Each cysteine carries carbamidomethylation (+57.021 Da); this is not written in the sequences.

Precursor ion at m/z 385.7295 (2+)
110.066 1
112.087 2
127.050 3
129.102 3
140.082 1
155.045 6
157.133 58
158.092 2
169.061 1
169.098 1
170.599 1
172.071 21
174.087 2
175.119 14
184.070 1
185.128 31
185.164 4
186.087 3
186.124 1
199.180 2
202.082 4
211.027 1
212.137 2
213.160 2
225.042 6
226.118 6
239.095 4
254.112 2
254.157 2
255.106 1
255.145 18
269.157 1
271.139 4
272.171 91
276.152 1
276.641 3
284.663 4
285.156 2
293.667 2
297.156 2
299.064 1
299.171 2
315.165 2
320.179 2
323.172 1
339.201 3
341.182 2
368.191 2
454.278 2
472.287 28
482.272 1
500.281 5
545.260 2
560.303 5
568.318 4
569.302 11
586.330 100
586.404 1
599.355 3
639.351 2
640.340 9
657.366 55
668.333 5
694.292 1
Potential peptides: {"LANSIPR": 0.99}
Elemental formula: C33H59N11O10; Monoisotopic mass: 769.4446 Da; Error: -0.2 ppm; Bonds covered: 5 of 6; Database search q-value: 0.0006
Fragment matches: Imm-R-NH3 at 112.087; a_2 at 157.133; y_1-NH3 at 158.092; internal NS-CO at 174.087; y_1 at 175.119; internal NS-H2O at 184.070; b_2 at 185.128; internal AN at 186.087; internal NS at 202.082; y_2-NH3 at 255.145; y_2 at 272.171; y_5-H2O^2 at 284.663; y_5-NH3^2 at 285.156; y_5^2 at 293.667; internal NSI-H2O at 297.156; b_3 at 299.171; internal NSI at 315.165; y_6-H2O^2 at 320.179; b_4-H2O at 368.191; y_4-H2O at 454.278; y_4 at 472.287; y_5-H2O at 568.318; y_5-NH3 at 569.302; y_5 at 586.330; y_6-H2O at 639.351; y_6-NH3 at 640.340; y_6 at 657.366

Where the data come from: Derived from Marchantia polymorpha. The sample: run type: fraction series; material: thallus with rhizoids; pooled conditions: Tak-1, Tak-2, Mpfer-1, Mpmri-1; extract: strong cation exchange fractionation; fraction: SCX fraction 5. The sample was digested using trypsin. Precursors were fragmented using HCD; instrument: Q Exactive Plus.